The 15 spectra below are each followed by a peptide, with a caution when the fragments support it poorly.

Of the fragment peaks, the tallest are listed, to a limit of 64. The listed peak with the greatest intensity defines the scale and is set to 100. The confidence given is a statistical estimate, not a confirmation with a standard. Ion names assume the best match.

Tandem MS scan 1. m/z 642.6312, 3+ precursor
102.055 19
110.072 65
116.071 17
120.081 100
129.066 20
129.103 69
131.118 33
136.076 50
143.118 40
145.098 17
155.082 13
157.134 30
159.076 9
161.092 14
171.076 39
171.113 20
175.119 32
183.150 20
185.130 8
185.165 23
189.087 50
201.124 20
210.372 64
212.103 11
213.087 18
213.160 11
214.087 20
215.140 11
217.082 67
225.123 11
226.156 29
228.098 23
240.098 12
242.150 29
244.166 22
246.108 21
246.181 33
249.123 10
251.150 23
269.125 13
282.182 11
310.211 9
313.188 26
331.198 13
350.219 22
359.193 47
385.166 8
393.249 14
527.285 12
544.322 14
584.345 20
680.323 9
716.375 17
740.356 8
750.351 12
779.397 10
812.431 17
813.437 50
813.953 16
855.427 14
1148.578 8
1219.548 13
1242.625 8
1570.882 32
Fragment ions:
  246.181 y2
  680.323 y6
  779.397 y7
  1219.548 y11
  740.356 y13^2+
  217.082 b2
  129.103 y1-H2O
  189.087 a2
  102.055 imm(E)
  110.072 imm(H)
  120.081 imm(F)
Hits: {"TDETFISEHSVGFDDVK": 0.90}
PTMs: none; Explained intensity: 29%; Taxon: Bacillus subtilis; Neutral mass: 1924.872 Da; Order not fixed by the main ion series: T1-D2, E3-T4, F5-I6, S7-S10, G12-D15, V16-K17

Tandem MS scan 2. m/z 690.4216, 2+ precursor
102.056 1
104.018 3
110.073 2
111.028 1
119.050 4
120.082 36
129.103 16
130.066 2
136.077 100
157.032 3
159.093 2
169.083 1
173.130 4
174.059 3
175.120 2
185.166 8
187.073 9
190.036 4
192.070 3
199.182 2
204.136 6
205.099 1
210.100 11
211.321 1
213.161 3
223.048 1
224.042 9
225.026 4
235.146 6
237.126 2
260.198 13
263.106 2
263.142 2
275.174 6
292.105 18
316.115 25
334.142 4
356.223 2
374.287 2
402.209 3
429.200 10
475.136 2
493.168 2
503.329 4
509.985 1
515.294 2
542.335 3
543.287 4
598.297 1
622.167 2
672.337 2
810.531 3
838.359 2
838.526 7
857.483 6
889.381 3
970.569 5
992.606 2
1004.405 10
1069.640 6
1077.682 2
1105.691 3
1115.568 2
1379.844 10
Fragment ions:
  204.136 y2
  275.174 y3
  542.335 y6
  838.526 b8
  992.606 b10
  1105.691 b11
  129.103 y1-H2O
  199.182 a2
  810.531 a8
Hits: {"IIRDIGGIPGIAGK": 0.90}
PTMs: none; Explained intensity: 11%; Taxon: Bacillus subtilis; Neutral mass: 1378.829 Da; Order not fixed by the main ion series: I1-I8, P9-G10, G13-K14

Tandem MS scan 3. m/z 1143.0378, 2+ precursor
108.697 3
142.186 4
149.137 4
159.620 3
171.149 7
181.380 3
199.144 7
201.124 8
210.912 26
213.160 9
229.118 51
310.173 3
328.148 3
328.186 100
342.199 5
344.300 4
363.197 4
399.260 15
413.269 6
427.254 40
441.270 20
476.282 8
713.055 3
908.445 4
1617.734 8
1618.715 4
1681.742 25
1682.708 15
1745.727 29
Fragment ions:
  363.197 y3
  476.282 y4
  908.445 y8
  1745.727 y15
  229.118 b2
  328.186 b3
  427.254 b4
  1681.742 y15-CH4SO
  310.173 b3-H2O
  201.124 a2
  399.260 a4
  171.149 internal VV-CO
  199.144 internal VV
  213.160 internal VI
  441.270 internal EVVI
Hits: {"VEVVIPEEYM(+15.99)GDIM(+15.99)GDITSR": 0.90}
PTMs: oxidation on M10 and oxidation on M14; Explained intensity: 78%; Taxon: Bacillus subtilis; Neutral mass: 2284.061 Da; Order not fixed by the main ion series: V1-E2, P6-D12, I13-D16, T18-R20

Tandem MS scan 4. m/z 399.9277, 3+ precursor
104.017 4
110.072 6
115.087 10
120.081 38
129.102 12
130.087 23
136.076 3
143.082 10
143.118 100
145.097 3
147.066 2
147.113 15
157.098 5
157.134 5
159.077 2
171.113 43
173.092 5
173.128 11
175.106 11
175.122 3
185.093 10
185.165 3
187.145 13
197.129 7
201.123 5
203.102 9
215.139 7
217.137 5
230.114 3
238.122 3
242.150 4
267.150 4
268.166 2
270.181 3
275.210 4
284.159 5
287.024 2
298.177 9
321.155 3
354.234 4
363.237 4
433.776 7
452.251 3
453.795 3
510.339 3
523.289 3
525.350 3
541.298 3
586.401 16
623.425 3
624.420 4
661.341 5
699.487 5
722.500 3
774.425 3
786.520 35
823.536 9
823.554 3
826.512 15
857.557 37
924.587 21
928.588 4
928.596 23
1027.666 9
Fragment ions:
  147.113 y1
  187.145 y3^2+
  586.401 y5
  699.487 y6
  786.520 y7
  857.557 y8
  928.596 y9
  1027.666 y10
  171.113 b2
  270.181 b3
  129.102 y1-H2O
  130.087 y1-NH3
  143.118 a2
  115.087 internal AA-CO
  143.082 internal AA
  159.077 internal AS
  173.128 internal SL-CO
  201.123 internal SL
  230.114 internal AAS
  242.150 internal VAA
Hits: {"GIVAASLGRLLK": 0.99}
PTMs: none; Explained intensity: 59%; Taxon: Bacillus subtilis; Neutral mass: 1196.761 Da; Order not fixed by the main ion series: G1-I2, G8-R9

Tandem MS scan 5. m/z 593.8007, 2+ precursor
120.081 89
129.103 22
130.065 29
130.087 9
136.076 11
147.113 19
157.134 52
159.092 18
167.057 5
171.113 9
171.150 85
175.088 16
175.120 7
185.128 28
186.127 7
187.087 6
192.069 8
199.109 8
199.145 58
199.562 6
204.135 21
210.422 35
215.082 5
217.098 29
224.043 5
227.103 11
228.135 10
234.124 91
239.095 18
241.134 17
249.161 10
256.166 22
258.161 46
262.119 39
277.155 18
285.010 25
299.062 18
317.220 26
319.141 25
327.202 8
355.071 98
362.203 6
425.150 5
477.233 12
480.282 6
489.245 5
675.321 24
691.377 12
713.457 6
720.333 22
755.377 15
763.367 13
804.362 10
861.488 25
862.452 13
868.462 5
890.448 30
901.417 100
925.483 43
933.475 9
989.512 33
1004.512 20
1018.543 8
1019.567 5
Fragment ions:
  147.113 y1
  755.377 y6
  868.462 y7
  925.483 y8
  262.119 b2
  319.141 b3
  129.103 y1-H2O
  130.087 y1-NH3
  691.377 y6-CH4SO
  861.488 y8-CH4SO
  234.124 a2
  425.150 internal NYM(+15.99)
  120.081 imm(F)
  136.076 imm(Y)
Hits: {"NFGINYM(+15.99)LAK": 0.90}
PTMs: oxidation on M7; Explained intensity: 28%; Taxon: Bacillus subtilis; Neutral mass: 1185.587 Da; Order not fixed by the main ion series: N1-F2, N5-A9

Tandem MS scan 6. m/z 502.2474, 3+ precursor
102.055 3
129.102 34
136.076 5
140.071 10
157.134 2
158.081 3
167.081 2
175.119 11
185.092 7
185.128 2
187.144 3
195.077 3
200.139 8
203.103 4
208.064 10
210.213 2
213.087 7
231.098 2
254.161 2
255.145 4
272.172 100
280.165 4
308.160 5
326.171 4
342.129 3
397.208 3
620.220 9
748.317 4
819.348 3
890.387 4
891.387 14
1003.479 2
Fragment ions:
  175.119 y1
  272.172 y2
  891.387 y7
  231.098 b2
  254.161 y2-H2O
  255.145 y2-NH3
  213.087 b2-H2O
  326.171 b3-H2O
  397.208 b4-H2O
  102.055 a1
  203.103 a2
  157.134 internal LA-CO
  185.128 internal LA
  200.139 internal AK
  342.129 internal PDE
  620.220 internal PDEYD
  136.076 imm(Y)
Hits: {"ETLAAKPDEYDPR": 0.90}
PTMs: none; Explained intensity: 66%; Taxon: Bacillus subtilis; Neutral mass: 1503.720 Da; Order not fixed by the main ion series: E1-T2, L3-K6, P7-D11

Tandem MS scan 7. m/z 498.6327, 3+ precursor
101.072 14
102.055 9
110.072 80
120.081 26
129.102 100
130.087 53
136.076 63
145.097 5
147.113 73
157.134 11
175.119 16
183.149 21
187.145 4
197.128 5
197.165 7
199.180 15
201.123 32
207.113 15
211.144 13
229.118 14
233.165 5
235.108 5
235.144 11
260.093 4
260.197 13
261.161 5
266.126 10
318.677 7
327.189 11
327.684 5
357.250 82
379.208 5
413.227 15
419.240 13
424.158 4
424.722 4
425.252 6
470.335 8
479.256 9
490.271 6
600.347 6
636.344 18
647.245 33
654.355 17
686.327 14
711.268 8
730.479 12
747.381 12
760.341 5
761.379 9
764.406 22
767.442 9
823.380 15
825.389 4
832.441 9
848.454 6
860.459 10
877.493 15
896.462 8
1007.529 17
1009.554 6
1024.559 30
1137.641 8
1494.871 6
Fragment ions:
  147.113 y1
  260.197 y2
  357.250 y3
  470.335 y4
  636.344 b5
  318.677 b5^2+
  764.406 b6
  877.493 b7
  1024.559 b8
  1137.641 b9
  129.102 y1-H2O
  130.087 y1-NH3
  747.381 b6-NH3
  860.459 b7-NH3
  1007.529 b8-NH3
  183.149 internal IP-CO
  211.144 internal IP
  233.165 internal LF-CO
  261.161 internal LF
  266.126 internal QH
  379.208 internal HQL
  101.072 imm(Q)
  102.055 imm(E)
  110.072 imm(H)
  120.081 imm(F)
Hits: {"KLEQHQLFIPLK": 0.99}
PTMs: none; Explained intensity: 59%; Taxon: Bacillus subtilis; Neutral mass: 1492.876 Da; Order not fixed by the main ion series: K1-H5

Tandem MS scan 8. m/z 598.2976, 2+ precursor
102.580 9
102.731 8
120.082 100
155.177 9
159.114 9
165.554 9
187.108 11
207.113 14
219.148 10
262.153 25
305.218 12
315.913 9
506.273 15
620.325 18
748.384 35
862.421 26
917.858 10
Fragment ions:
  262.153 y2
  506.273 y4
  620.325 y5
  748.384 y6
  862.421 y7
  187.108 b2
  159.114 a2
  120.082 imm(F)
Hits: {"VSFNQNMISR": 0.99}
PTMs: none; Explained intensity: 73%; Neutral mass: 1194.581 Da; Order not fixed by the main ion series: V1-S2, M7-I8, S9-R10

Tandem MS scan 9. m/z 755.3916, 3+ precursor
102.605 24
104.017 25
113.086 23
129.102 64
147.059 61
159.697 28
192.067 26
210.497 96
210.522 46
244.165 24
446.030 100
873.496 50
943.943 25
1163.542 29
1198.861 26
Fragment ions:
  244.165 y2
  873.496 y8
  1163.542 b10
  129.102 y1-H2O
Hits: {"VLDRFSEAC[+71.0371]AEVATVETKPK": 0.60}
Neutral mass: 2263.153 Da

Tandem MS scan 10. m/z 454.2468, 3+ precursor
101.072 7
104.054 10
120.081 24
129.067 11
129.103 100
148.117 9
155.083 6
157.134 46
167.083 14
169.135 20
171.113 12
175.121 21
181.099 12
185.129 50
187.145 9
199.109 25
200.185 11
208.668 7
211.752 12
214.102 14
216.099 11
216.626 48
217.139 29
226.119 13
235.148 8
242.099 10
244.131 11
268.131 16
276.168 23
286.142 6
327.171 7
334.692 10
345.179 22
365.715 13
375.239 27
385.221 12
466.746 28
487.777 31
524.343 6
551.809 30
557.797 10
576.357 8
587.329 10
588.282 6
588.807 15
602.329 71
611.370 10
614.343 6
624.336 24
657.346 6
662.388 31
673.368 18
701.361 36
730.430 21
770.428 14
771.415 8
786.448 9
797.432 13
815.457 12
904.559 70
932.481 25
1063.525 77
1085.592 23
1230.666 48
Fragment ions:
  175.121 y1
  276.168 y2
  602.329 y5
  730.430 y6
  365.715 y6^2+
  932.481 y8
  466.746 y8^2+
  1063.525 y9
  588.807 y10^2+
  624.336 y11^2+
  185.129 b2
  157.134 a2
  327.171 internal PQT
  101.072 imm(Q)
  104.054 imm(M)
Hits: {"IAIMSDKPQTTR": 0.99}
PTMs: none; Explained intensity: 32%; Taxon: Bacillus subtilis; Neutral mass: 1359.719 Da; Order not fixed by the main ion series: S5-D6, P8-T10

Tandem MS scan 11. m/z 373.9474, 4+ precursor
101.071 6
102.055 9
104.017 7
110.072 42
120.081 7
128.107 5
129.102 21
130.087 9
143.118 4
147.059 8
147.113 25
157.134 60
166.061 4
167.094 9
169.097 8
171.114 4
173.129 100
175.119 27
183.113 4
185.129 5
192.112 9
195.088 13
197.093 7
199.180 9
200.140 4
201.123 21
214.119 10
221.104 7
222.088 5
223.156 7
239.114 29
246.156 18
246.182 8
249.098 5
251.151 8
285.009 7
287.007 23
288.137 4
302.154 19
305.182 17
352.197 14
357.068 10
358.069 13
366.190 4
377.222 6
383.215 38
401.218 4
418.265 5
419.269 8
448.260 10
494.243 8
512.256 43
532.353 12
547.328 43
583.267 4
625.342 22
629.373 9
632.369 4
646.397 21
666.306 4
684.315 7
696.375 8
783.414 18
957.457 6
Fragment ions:
  175.119 y1
  246.156 y2
  383.215 y3
  192.112 y3^2+
  512.256 y4
  625.342 y5
  696.375 y6
  783.414 y7
  957.457 y8
  185.129 b2
  366.190 y3-NH3
  494.243 y4-H2O
  157.134 a2
  352.197 internal LTH
  102.055 imm(E)
  110.072 imm(H)
Hits: {"ALTHLC[+71.0371]SALEHAR": 0.90}
Taxon: Bacillus subtilis; Neutral mass: 1491.760 Da

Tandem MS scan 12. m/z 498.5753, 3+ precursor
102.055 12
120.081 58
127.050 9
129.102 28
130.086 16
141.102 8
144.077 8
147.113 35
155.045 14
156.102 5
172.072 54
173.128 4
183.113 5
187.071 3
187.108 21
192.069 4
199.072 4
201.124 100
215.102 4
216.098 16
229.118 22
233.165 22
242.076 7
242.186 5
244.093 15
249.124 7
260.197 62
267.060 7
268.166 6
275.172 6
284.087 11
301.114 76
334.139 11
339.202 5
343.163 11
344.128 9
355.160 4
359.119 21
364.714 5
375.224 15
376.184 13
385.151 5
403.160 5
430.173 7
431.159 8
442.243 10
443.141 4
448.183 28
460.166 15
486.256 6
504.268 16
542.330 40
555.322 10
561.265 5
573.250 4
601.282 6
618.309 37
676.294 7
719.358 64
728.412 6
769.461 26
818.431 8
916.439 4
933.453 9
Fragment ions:
  147.113 y1
  260.197 y2
  375.224 y3
  504.268 y4
  618.309 y5
  719.358 y6
  818.431 y7
  933.453 y8
  172.072 b2
  301.114 b3
  448.183 b4
  561.265 b5
  676.294 b6
  129.102 y1-H2O
  130.086 y1-NH3
  242.186 y2-H2O
  486.256 y4-H2O
  601.282 y5-NH3
  155.045 b2-NH3
  284.087 b3-NH3
  430.173 b4-H2O
  431.159 b4-NH3
  144.077 a2
  173.128 internal VT-CO
  183.113 internal VT-H2O
  187.071 internal GE
  187.108 internal DV-CO
  201.124 internal VT
  215.102 internal DV
  216.098 internal TN
  229.118 internal ID
  244.093 internal NE
  334.139 internal GEF
  359.119 internal NED
  376.184 internal FID
  460.166 internal TNED
  102.055 imm(E)
  120.081 imm(F)
Hits: {"NGEFIDVTNEDLK": 0.99}
PTMs: none; Explained intensity: 79%; Taxon: Bacillus subtilis; Neutral mass: 1492.704 Da; Order not fixed by the main ion series: N1-G2

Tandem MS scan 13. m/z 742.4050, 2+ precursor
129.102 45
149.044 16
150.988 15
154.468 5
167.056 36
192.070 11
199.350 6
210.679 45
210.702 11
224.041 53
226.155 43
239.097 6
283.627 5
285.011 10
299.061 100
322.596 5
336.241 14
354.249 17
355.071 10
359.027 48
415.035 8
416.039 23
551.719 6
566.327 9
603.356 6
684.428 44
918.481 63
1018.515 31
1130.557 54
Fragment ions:
  918.481 y8
  1130.557 y10
  226.155 b2
  354.249 b3
  566.327 b5
  336.241 b3-H2O
Hits: {"KPKPDPNQLSFGR": 0.90}
PTMs: none; Explained intensity: 27%; Taxon: Bacillus subtilis; Neutral mass: 1482.795 Da; Order not fixed by the main ion series: K1-P2, P4-D5, P6-R13

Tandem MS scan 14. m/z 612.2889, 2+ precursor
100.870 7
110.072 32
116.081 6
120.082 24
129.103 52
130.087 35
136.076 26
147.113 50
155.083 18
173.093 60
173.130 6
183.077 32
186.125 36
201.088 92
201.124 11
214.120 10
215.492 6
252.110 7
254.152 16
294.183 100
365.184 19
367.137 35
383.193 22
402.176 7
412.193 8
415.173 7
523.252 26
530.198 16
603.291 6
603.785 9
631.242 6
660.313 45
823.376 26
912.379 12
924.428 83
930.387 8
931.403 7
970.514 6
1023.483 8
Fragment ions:
  147.113 y1
  294.183 y2
  523.252 y4
  660.313 y5
  823.376 y6
  412.193 y6^2+
  924.428 y7
  1023.483 y8
  201.088 b2
  930.387 b8
  129.103 y1-H2O
  130.087 y1-NH3
  183.077 b2-H2O
  383.193 b4-H2O
  912.379 b8-H2O
  173.093 a2
  603.291 prec-H2O^2+
  603.785 prec-NH3^2+
  173.130 internal VT-CO
  201.124 internal VT
  252.110 internal HN
  367.137 internal HND
  402.176 internal TYH
  415.173 internal YHN
  530.198 internal YHND
  110.072 imm(H)
  120.082 imm(F)
  136.076 imm(Y)
Hits: {"EAVTYHNDFK": 0.99}
PTMs: none; Explained intensity: 86%; Taxon: Bacillus subtilis; Neutral mass: 1222.563 Da; Order not fixed by the main ion series: E1-A2, N7-D8

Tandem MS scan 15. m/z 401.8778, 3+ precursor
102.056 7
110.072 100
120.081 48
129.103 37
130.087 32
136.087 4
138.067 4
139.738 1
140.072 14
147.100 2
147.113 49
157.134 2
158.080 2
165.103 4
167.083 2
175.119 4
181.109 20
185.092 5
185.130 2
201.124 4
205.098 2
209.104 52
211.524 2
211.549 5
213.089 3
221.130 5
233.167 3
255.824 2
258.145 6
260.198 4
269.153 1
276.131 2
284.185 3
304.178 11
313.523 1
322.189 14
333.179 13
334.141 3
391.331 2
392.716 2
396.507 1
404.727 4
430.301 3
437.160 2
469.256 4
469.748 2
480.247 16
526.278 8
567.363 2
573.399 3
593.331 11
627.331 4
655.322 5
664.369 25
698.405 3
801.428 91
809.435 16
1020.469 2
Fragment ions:
  147.113 y1
  260.198 y2
  430.301 y4
  567.363 y5
  284.185 y5^2+
  698.405 y6
  129.103 y1-H2O
  130.087 y1-NH3
  809.435 y7-NH3
  213.089 b2-H2O
  102.056 a1
  110.072 imm(H)
  120.081 imm(F)
Hits: {"ETFQMHGILK": 0.99}
PTMs: none; Explained intensity: 45%; Taxon: Bacillus subtilis; Neutral mass: 1202.612 Da; Order not fixed by the main ion series: E1-Q4, G7-I8

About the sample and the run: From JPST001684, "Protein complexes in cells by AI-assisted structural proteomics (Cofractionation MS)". Species of origin: Bacillus subtilis subsp. subtilis str. 168. Protease used: trypsin. Data were collected on Q Exactive.